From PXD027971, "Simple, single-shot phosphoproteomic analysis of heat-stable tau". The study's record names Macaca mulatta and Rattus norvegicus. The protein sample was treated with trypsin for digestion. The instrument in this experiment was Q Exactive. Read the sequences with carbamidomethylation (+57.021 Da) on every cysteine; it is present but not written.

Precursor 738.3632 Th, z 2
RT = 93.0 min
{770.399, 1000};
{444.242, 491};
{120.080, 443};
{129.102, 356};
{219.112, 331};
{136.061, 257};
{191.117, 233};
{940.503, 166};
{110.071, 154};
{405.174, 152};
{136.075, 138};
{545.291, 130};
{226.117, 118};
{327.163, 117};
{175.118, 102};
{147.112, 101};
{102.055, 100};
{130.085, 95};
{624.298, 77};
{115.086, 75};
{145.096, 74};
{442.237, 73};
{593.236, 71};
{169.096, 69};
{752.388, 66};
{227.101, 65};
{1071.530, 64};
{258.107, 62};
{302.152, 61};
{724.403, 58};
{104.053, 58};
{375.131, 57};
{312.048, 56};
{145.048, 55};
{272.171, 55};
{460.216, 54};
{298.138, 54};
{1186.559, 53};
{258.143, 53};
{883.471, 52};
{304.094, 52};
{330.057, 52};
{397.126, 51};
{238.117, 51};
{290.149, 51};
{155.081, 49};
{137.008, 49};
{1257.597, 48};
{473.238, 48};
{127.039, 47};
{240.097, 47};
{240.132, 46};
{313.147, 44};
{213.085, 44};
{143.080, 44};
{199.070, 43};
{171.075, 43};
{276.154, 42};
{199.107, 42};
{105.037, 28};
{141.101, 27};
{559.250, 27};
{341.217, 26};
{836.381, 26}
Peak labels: [(147.112, "y1"), (276.154, "y2"), (444.242, "y4"), (545.291, "y5"), (770.399, "y7"), (940.503, "y9"), (1186.559, "y11"), (1257.597, "y12"), (219.112, "b2"), (290.149, "b3"), (405.174, "b4"), (593.236, "b6"), (129.102, "y1-H2O"), (130.085, "y1-NH3"), (258.143, "y2-H2O"), (752.388, "y7-H2O"), (191.117, "a2"), (115.086, "int(AA-CO)"), (141.101, "int(PA-CO)"), (143.080, "int(AA)"), (169.096, "int(PA)"), (199.107, "int(TP)"), (226.117, "int(PQ)"), (258.107, "int(AAD)"), (298.138, "int(PAE)"), (302.152, "int(MGI)"), (304.094, "int(DMG)"), (327.163, "int(PQT)"), (375.131, "int(ADMG)"), (624.298, "int(PQTPAE)"), (102.055, "immonium E"), (104.053, "immonium M"), (120.080, "immonium F")]
Ranking:
* FAADMGIPQTPAEK (confident, 99%)
Calculated mass: 1474.7126 Da; Share of listed intensity explained: 71%; Cleavages seen: 10 of 13; Protein match: Isoaspartyl peptidase/L-asparaginase (Asrgl1, Q8VI04); Protein positions: 148-161; Species: Rattus norvegicus; Observed mass: 1474.712 Da